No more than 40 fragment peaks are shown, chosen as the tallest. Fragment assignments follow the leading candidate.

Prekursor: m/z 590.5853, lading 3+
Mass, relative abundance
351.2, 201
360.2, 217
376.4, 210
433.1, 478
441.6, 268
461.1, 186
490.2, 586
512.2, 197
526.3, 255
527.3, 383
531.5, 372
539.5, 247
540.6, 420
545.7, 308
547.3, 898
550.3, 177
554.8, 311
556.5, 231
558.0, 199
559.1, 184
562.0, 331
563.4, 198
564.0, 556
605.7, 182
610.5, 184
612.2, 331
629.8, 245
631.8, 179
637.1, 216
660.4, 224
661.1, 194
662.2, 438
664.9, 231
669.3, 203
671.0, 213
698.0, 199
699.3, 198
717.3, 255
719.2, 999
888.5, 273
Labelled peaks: 360.2 y9 2+, 433.1 y5, 441.6 y10 2+, 490.2 y6, 526.3 b14 2+, 527.3 y13 2+, 545.7 b15-H2O 2+, 547.3 y7, 554.8 b15 2+, 612.2 b16 2+ or b9-H2O, 631.8 b17-H2O 2+, 660.4 b18-H2O 2+, 662.2 y8, 669.3 b18 2+, 671.0 y16 2+, 698.0 b19 2+, 699.3 y17 2+ or b10-H2O, 717.3 b10, 719.2 y9
Possible sequences:
1) GGSGGGGSISGGGYGS(+27.99)GGGSGGR | about even
Precursor neutral mass: 1768.734 Da

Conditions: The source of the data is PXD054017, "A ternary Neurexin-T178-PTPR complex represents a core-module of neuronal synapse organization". The study's record names Mus musculus and Rattus norvegicus. Sample conditions: material: brain membrane fraction; treatment: affinity purification with anti-XKR6; method: Orbitrap Elite, CID top10. The enzyme used for digestion was trypsin. Fragment tolerance: 0.5 m/z.